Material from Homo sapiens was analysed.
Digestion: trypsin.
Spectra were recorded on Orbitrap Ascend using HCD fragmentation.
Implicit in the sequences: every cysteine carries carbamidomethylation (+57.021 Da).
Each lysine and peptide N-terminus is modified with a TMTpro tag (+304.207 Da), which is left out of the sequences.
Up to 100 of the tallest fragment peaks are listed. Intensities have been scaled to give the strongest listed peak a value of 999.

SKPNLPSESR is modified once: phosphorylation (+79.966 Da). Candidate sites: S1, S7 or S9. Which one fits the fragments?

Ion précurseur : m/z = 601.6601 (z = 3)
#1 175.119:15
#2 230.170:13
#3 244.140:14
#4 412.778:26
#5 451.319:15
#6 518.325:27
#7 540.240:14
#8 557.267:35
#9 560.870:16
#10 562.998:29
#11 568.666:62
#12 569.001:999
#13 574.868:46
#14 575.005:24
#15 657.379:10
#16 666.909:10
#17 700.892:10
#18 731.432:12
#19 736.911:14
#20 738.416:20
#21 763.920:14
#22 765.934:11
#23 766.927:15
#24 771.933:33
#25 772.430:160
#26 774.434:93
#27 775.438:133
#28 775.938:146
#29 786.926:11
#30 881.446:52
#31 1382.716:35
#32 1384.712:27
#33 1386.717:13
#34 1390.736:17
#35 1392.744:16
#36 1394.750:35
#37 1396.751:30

For b7^2 at 666.909 and b8^2 at 731.432, S9 gives a match and placement on S7 gives none. b2^2 at 412.778, b4^2 at 518.325 and b5^2 at 574.868 can be matched with the modification on S9, but not with it on S1. The site turns out to be S9: SKPNLPSES[Phospho]R.

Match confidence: 0.98
Explained peaks:
mz,ion
569.00,precursor-98^3
881.45,y8-98
574.87,b5^2
557.27,y5-98
518.33,b4^2
412.78,b2^2
175.12,y1
244.14,y2-98
731.43,b8^2
765.93,b9-98^2
666.91,b7^2
657.38,y9-98^2